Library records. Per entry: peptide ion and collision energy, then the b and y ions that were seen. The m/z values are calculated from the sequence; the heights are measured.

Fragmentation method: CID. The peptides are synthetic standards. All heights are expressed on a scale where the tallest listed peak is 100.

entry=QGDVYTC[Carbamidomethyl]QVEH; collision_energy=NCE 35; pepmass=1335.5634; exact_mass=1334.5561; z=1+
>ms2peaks
384.188 <1> y3 | 512.246 <8> y4 | 563.246 <1> b5 | 664.294 <5> b6 | 672.277 <23> y5 | 773.325 <31> y6 | 824.324 <3> b7 | 936.388 <38> y7
952.383 <4> b8 | 1035.456 <100> y8 | 1051.451 <25> b9 | 1150.483 <17> y9 | 1180.494 <81> b10 | 1207.505 <5> y10
$$$$

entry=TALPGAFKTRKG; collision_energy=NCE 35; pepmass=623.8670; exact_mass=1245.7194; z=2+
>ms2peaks
204.134 <1> y2 | 286.176 <2> b3 | 360.235 <1> y3 | 383.229 <1> b4 | 404.245 <1> y7++ | 432.756 <3> y8++ | 440.250 <1> b5 | 444.253 <8> b9++
461.283 <4> y4 | 481.283 <100> y9++ | 511.287 <3> b6 | 522.303 <1> b10++ | 537.825 <26> y10++ | 573.343 <3> y11++ | 586.351 <15> b11++ | 589.378 <4> y5
658.356 <1> b7 | 736.446 <4> y6 | 786.451 <1> b8 | 807.484 <2> y7 | 864.505 <3> y8 | 887.499 <1> b9 | 961.558 <26> y9 | 1043.600 <2> b10
1074.642 <1> y10 | 1145.679 <1> y11
$$$$

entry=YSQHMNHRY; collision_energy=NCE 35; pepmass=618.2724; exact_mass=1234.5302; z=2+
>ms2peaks
182.081 <1> y1 | 251.103 <1> b2 | 338.182 <20> y2 | 379.161 <1> b3 | 381.155 <1> b6++ | 429.195 <34> y6++ | 449.685 <2> b7++ | 475.241 <29> y3
493.225 <6> y7++ | 516.220 <14> b4 | 527.735 <85> b8++ | 536.741 <100> y8++ | 589.284 <57> y4 | 647.261 <15> b5 | 720.325 <52> y5 | 761.304 <12> b6
857.384 <52> y6 | 898.362 <12> b7 | 985.442 <1> y7
$$$$